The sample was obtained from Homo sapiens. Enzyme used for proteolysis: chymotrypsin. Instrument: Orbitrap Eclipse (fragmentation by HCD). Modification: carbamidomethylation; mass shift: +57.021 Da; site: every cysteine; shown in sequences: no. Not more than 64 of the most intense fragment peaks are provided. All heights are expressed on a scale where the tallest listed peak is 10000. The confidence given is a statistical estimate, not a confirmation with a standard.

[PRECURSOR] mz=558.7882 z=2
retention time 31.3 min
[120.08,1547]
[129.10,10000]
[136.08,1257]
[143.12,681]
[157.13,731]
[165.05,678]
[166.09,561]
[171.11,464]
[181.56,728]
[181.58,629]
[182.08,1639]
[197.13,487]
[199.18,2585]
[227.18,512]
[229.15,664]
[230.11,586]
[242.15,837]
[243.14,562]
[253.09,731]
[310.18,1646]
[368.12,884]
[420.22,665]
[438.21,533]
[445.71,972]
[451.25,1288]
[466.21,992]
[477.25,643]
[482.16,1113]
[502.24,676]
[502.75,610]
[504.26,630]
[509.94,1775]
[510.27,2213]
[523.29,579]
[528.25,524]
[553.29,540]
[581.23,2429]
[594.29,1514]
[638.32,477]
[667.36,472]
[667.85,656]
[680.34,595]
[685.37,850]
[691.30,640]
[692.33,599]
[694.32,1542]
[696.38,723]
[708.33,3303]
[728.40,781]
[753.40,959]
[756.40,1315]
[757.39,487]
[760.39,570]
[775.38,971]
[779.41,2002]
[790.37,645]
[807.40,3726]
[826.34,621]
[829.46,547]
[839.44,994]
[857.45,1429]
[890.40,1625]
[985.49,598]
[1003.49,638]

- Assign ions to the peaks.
  182.08 (y(1)); 310.18 (y(2)); 523.29 (y(4)); 638.32 (y(5)); 775.38 (y(6)); 890.40 (y(7)); 445.71 (y(7) 2+); 1003.49 (y(8)); 227.18 (b(2)); 594.29 (b(5)); 708.33 (b(6)); 807.40 (b(7)); 691.30 (b(6)-NH3); 790.37 (b(7)-NH3); 199.18 (a(2)); 680.34 (a(6)); 779.41 (a(7)); 368.12 (int. DHD); 466.21 (int. HDNV); 482.16 (int. DHDN); 136.08 (imm. Y)

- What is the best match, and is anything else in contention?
  LLDHDNVKY, very strong, 99%